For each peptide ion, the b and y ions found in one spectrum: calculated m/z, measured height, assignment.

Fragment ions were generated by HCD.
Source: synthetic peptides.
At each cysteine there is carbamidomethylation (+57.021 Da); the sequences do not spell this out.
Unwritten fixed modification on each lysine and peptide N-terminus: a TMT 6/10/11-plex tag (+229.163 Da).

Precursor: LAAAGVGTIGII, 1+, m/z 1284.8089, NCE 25
  343.254 | 12.0 b1
  414.291 | 20.0 b2
  415.292 | 1.0 y4
  485.328 | 30.0 b3
  556.366 | 51.0 b4
  573.361 | 1.0 y6
  613.387 | 29.0 b5
  672.429 | 2.0 y7
  712.456 | 100.0 b6
  729.451 | 4.0 y8
  769.477 | 28.0 b7
  800.488 | 5.0 y9
  870.525 | 61.0 b8
  871.525 | 5.0 y10
  942.562 | 4.0 y11
  983.609 | 95.0 b9
  1040.630 | 42.0 b10
  1153.714 | 93.0 b11

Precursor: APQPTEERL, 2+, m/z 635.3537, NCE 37
  132.102 | 2.0 y1
  288.203 | 20.0 y2
  301.207 | 100.0 b1
  372.698 | 2.0 y6²⁺
  398.260 | 4.0 b2
  417.246 | 37.0 y3
  485.254 | 3.0 y8²⁺
  526.319 | 47.0 b3
  546.288 | 2.0 y4
  569.806 | 16.0 b8²⁺
  647.336 | 2.0 y5
  724.419 | 7.0 b5
  744.389 | 27.0 y6
  853.462 | 19.0 b6
  872.447 | 3.0 y7
  969.500 | 76.0 y8
  982.504 | 9.0 b7

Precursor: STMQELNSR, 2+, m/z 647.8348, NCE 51
  175.119 | 99.0 y1
  262.151 | 21.0 y2
  317.202 | 52.0 b1
  376.194 | 9.0 y3
  418.250 | 100.0 b2
  489.278 | 28.0 y4
  549.290 | 85.0 b3
  618.321 | 8.0 y5
  677.349 | 55.0 b4
  746.379 | 6.0 y6
  806.392 | 23.0 b5
  877.420 | 6.0 y7

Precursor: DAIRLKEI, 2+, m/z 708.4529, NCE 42
  345.197 | 91.9 b1
  416.234 | 71.2 b2
  529.318 | 52.9 b3
  536.358 | 100.0 y7²⁺
  578.384 | 12.6 b6²⁺
  618.402 | 46.0 y3
  642.906 | 20.7 b7²⁺
  685.419 | 31.0 b4
  731.486 | 43.7 y4
  798.503 | 12.6 b5
  1071.709 | 35.6 y7

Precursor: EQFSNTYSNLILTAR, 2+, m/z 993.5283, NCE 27
  175.119 | 57.1 y1
  347.204 | 33.3 y3
  359.213 | 100.0 b1
  460.288 | 47.6 y4
  487.271 | 90.5 b2
  573.372 | 19.0 y5
  634.340 | 57.1 b3
  686.456 | 9.5 y6
  721.372 | 28.6 b4
  800.499 | 9.5 y7
  835.415 | 33.3 b5
  887.531 | 28.6 y8
  936.462 | 28.6 b6
  1050.594 | 23.8 y9
  1099.526 | 19.0 b7
  1151.642 | 19.0 y10
  1186.558 | 9.5 b8
  1265.685 | 14.3 y11
  1300.601 | 9.5 b9
  1352.717 | 28.6 y12
  1413.685 | 19.0 b10
  1499.785 | 23.8 y13
  1627.844 | 23.8 y14
  1639.853 | 9.5 b12

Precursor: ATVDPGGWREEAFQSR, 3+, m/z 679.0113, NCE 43
  175.119 | 55.0 y1
  262.151 | 16.0 y2
  301.207 | 46.0 b1
  390.210 | 9.0 y3
  402.255 | 49.0 b2
  501.323 | 20.0 b3
  511.754 | 2.0 y8²⁺
  537.278 | 12.0 y4
  585.317 | 1.0 b9²⁺
  604.794 | 2.0 y9²⁺
  608.315 | 19.0 y5
  616.350 | 100.0 b4
  633.305 | 2.0 y10²⁺
  661.815 | 2.0 y11²⁺
  710.342 | 79.0 y12²⁺
  714.359 | 5.0 b11²⁺
  737.358 | 12.0 y6
  749.878 | 4.0 b12²⁺
  770.425 | 3.0 b6
  823.412 | 1.0 b13²⁺
  827.446 | 6.0 b7
  866.400 | 16.0 y7

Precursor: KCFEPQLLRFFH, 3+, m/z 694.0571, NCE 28
  156.077 | 75.0 y1
  512.289 | 100.0 b4²⁺
  963.047 | 50.0 b11²⁺
  1057.594 | 25.0 y8

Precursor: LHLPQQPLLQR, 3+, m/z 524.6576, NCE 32
  175.119 | 6.0 y1
  240.660 | 7.0 b2²⁺
  297.202 | 10.0 b3²⁺
  303.178 | 4.0 y2
  313.703 | 12.0 y5²⁺
  343.254 | 12.0 b1
  345.729 | 8.0 b4²⁺
  409.758 | 26.0 b5²⁺
  416.262 | 9.0 y3
  441.761 | 1.0 y7²⁺
  473.787 | 18.0 b6²⁺
  480.313 | 74.0 b2
  490.288 | 29.0 y8²⁺
  529.346 | 7.0 y4
  546.830 | 2.0 y9²⁺
  578.856 | 2.0 b8²⁺
  593.397 | 79.0 b3
  626.398 | 100.0 y5
  754.457 | 29.0 y6
  818.509 | 9.0 b5
  882.516 | 10.0 y7
  946.567 | 4.0 b6
  979.568 | 14.0 y8

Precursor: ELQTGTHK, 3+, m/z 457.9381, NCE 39
  257.171 | 89.0 y2²⁺
  307.695 | 11.0 y3²⁺
  336.206 | 6.0 y4²⁺
  359.213 | 36.0 b1
  376.276 | 100.0 y1
  472.297 | 49.0 b2
  513.335 | 44.0 y2
  600.355 | 37.0 b3
  614.382 | 11.0 y3
  671.404 | 11.0 y4
  701.403 | 13.0 b4
  758.425 | 28.0 b5
  772.451 | 7.0 y5
  859.472 | 16.0 b6

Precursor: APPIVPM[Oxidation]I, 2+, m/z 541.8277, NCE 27
  279.137 | 5.0 y2
  301.207 | 5.0 b1
  376.190 | 100.0 y3
  398.260 | 1.0 b2
  475.258 | 2.0 y4
  608.397 | 15.0 b4
  707.465 | 93.0 b5

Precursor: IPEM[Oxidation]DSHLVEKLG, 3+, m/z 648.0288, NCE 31
  343.254 | 32.0 b1
  512.821 | 19.0 y7²⁺
  528.255 | 90.0 b7²⁺
  546.381 | 25.0 y3
  556.337 | 33.0 y8²⁺
  569.350 | 9.0 b3
  584.797 | 55.0 b8²⁺
  634.331 | 27.0 b9²⁺
  675.424 | 65.0 y4
  687.368 | 3.0 y10²⁺
  698.853 | 9.0 b10²⁺
  774.492 | 100.0 y5
  800.416 | 21.0 y12²⁺
  831.412 | 23.0 b5
  887.576 | 46.0 y6
  918.444 | 18.0 b6
  1024.635 | 3.0 y7
  1055.503 | 2.0 b7